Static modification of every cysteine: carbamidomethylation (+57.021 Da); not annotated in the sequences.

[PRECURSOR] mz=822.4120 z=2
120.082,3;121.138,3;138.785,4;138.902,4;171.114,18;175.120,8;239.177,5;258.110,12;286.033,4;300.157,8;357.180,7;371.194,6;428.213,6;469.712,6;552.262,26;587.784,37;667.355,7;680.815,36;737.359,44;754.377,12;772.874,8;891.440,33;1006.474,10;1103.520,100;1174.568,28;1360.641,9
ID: VALGEAPDHSYESLR
Confidence: very high, 99%
Mods: none; Elemental formula: C71H110N20O25; Calculated monoisotopic mass: 1642.7951 Da; Share of listed intensity explained: 89%; Bonds covered: 10 of 14; Protein's organism: Homo sapiens; Stretches of unproven order: G4-E5, Y11-L14
Explained peaks:
120.082,3 = unassigned;121.138,3 = unassigned;138.785,4 = unassigned;138.902,4 = unassigned;171.114,18 = b2;175.120,8 = y1;239.177,5 = unassigned;258.110,12 = int GEA;286.033,4 = unassigned;300.157,8 = int LGE;357.180,7 = unassigned;371.194,6 = int ALGE;428.213,6 = unassigned;469.712,6 = unassigned;552.262,26 = y9++;587.784,37 = y10++;667.355,7 = y5;680.815,36 = y12++;737.359,44 = y13++;754.377,12 = y6;772.874,8 = y14++;891.440,33 = y7;1006.474,10 = y8;1103.520,100 = y9;1174.568,28 = y10;1360.641,9 = unassigned

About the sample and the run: The sample derives from Homo sapiens. Fragmentation was done with HCD.